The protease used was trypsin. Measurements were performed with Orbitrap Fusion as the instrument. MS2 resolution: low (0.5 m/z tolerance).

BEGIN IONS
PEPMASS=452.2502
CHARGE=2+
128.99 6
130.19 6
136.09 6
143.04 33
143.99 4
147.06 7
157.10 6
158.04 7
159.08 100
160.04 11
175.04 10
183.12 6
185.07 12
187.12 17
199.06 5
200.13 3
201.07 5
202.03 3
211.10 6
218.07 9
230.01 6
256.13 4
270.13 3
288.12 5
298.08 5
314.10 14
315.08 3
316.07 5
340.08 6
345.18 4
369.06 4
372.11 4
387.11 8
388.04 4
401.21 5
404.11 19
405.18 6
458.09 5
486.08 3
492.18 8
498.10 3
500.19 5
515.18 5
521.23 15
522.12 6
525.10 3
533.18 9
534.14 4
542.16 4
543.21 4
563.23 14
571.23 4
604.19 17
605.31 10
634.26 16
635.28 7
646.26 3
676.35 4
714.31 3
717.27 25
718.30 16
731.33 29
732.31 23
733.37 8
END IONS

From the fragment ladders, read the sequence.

Precursor m/z = 452.2502, charge = 2+, neutral mass = 902.486 Da.

y series (read from the C-terminus; start 19.018, water plus a proton):
y1 147.06: +128.04 = K/Q
y2 218.07: +71.01 = A
y3 404.11: +186.04 = W
y4 533.18: +129.07 = E
y5 604.19: +71.01 = A
y6 717.27: +113.08 = L/I
Going from the last y ion to the whole peptide (MH+): 186.22 = possibly W, or A + D, or E + G, or S + V (order not shown)

b series from the N-terminal end, starting value H+ (1.007):
b(n) 187.12: +186.11 = possibly W, or A + D, or E + G, or S + V (order not shown)
b(n) 500.19: +313.07 = a stretch that the mass alone does not identify
Whole peptide (MH+, less water) minus the last b ion: 385.29 = a stretch that the mass alone does not identify

What the steps support is (186.11 Da)LAEWA(K/Q); they leave the rest open. L stands for leucine or isoleucine, which have the same mass.

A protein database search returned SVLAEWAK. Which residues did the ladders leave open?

186.11 = SV (calculated 186.100)
The whole peptide comes to 902.486 Da, against 902.486 measured.

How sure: 99%
Labelled peaks: {"y6+": 717.27, "y3+": 404.11, "b2+": 187.12, "y5+": 604.19, "y2+": 218.07, "y4+": 533.18, "y3-NH3+": 387.11, "y1+": 147.06, "y3+ isotope": 405.18, "y1-H2O+": 128.99, "y4-H2O+": 515.18, "b5+": 500.19, "y2-NH3+": 201.07, "y4+ isotope": 534.14}